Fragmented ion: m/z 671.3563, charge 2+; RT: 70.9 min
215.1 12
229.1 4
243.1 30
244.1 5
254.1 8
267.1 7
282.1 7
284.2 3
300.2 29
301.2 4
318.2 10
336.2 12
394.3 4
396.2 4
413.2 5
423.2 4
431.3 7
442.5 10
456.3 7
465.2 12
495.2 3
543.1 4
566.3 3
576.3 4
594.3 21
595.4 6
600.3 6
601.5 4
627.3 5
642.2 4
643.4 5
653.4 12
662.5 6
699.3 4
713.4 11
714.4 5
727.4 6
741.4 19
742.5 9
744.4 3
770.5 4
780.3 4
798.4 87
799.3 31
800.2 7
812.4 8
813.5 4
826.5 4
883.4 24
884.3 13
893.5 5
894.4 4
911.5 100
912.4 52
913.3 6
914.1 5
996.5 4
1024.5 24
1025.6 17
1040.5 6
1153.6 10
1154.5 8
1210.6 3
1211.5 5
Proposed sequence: VVHEEFGILEGL
Conf.: 99%
Modified residues: none
Molecular formula: C62H96N14O19
Monoisotopic mass: 1340.6976 Da
Mass error: +0.3 ppm
Cleavages seen: 9 of 11
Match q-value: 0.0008
Observed mass: 1340.698 Da
Termini: one end was not made by the enzyme
Order not shown by the fragments: V1-H3
Peaks accounted for: 911.5 b8; 798.4 b7; 912.4 b8 13C; 799.3 b7 13C; 300.2 y3-18; 1024.5 b9; 883.4 a8; 594.3 b5; 741.4 b6; 1025.6 b9 13C; 465.2 b4; 336.2 b3; 713.4 a6; 318.2 y3 or b3-18; 1153.6 b10; 742.5 b6 13C; 1154.5 b10 13C; 431.3 y4; 595.4 b5 13C; 662.5 precursor-18(2+); 413.2 y4-18; 893.5 b8-18; 576.3 b5-18; 780.3 b7-18; 770.5 a7; 1210.6 b11; 566.3 a5

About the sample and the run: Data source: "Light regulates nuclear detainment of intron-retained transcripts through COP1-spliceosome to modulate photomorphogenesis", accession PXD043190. organism=Arabidopsis thaliana. Sample details: genotype: DCS6 overexpression (YFP tag); treatment: immunoprecipitation bait DCS6 (YFP tag). Digest: trypsin. Fragment spectra were generated by HCD and measured on Orbitrap Fusion. Low-resolution MS/MS; allow 0.5 m/z on fragment masses.